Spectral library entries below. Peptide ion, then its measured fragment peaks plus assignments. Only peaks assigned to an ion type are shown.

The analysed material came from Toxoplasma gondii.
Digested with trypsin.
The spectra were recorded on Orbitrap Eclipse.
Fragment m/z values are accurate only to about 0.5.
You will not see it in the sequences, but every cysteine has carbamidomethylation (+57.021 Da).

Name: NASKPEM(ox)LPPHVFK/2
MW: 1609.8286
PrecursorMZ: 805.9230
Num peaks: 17
110.06 22 imm H
129.06 86 y1-18
147.16 17 y1
158.03 24 a2
186.11 36 b2
273.12 16 b3
294.22 32 y2
609.82 52 b11^2+
627.47 21 y5 or b6
724.40 100 y6
725.48 49 y6 M+1
757.32 27 b7-17
797.23 55 precursor-18^2+
837.53 21 y7
887.51 20 b8
1210.77 75 y10
1211.72 33 y10 M+1
Assignment confidence: 99%